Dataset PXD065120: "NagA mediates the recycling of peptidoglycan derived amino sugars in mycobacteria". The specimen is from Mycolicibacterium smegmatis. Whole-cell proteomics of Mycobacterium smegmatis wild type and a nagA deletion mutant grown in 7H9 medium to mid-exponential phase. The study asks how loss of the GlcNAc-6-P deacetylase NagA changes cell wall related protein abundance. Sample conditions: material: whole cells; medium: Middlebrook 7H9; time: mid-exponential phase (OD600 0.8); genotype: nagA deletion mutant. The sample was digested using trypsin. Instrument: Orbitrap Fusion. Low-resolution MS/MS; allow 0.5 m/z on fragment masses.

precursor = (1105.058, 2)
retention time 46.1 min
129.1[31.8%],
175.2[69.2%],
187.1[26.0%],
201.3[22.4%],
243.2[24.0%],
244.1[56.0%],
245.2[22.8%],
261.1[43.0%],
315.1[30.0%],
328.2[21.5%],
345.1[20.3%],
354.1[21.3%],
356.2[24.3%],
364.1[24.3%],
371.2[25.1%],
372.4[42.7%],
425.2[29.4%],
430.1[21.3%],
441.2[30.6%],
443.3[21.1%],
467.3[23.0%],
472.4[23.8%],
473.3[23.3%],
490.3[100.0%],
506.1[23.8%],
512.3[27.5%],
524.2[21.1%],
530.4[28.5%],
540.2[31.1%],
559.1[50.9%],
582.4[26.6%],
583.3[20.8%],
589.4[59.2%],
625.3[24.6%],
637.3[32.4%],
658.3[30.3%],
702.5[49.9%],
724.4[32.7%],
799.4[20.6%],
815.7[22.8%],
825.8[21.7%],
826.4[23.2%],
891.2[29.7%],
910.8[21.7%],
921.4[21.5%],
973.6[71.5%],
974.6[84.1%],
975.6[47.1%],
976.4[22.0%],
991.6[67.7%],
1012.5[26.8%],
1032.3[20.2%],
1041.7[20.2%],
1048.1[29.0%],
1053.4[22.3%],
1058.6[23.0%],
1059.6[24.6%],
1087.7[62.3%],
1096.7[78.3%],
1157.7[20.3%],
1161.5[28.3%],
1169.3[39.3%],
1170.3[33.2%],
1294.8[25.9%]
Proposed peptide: DAGADEVADAHVDKIIVTQNK [0.99]
Mods: none; Monoisotopic mass: 2208.1022 Da; Share of listed intensity explained: 32%; Bonds covered: 13 of 20; Observed mass: 2208.101 Da; Order not shown by the fragments: D1-A2, A8-A10, D13-I15, T18-Q19, N20-K21
Annotated peaks:
129.1[31.8%] "y1-H2O",
175.2[69.2%] "?",
187.1[26.0%] "b2",
201.3[22.4%] "?",
243.2[24.0%] "y2-H2O",
244.1[56.0%] "b3",
245.2[22.8%] "?",
261.1[43.0%] "y2",
315.1[30.0%] "b4",
328.2[21.5%] "?",
345.1[20.3%] "?",
354.1[21.3%] "?",
356.2[24.3%] "?",
364.1[24.3%] "?",
371.2[25.1%] "y3-H2O",
372.4[42.7%] "?",
425.2[29.4%] "?",
430.1[21.3%] "b5",
441.2[30.6%] "?",
443.3[21.1%] "?",
467.3[23.0%] "?",
472.4[23.8%] "?",
473.3[23.3%] "?",
490.3[100.0%] "y4",
506.1[23.8%] "?",
512.3[27.5%] "?",
524.2[21.1%] "?",
530.4[28.5%] "?",
540.2[31.1%] "?",
559.1[50.9%] "b6",
582.4[26.6%] "?",
583.3[20.8%] "?",
589.4[59.2%] "y5",
625.3[24.6%] "?",
637.3[32.4%] "?",
658.3[30.3%] "b7",
702.5[49.9%] "y6",
724.4[32.7%] "?",
799.4[20.6%] "?",
815.7[22.8%] "?",
825.8[21.7%] "?",
826.4[23.2%] "b9-H2O",
891.2[29.7%] "?",
910.8[21.7%] "?",
921.4[21.5%] "?",
973.6[71.5%] "?",
974.6[84.1%] "?",
975.6[47.1%] "?",
976.4[22.0%] "?",
991.6[67.7%] "?",
1012.5[26.8%] "y19++",
1032.3[20.2%] "?",
1041.7[20.2%] "y9-NH3",
1048.1[29.0%] "?",
1053.4[22.3%] "?",
1058.6[23.0%] "y9",
1059.6[24.6%] "?",
1087.7[62.3%] "?",
1096.7[78.3%] "?",
1157.7[20.3%] "y10",
1161.5[28.3%] "?",
1169.3[39.3%] "?",
1170.3[33.2%] "?",
1294.8[25.9%] "y11"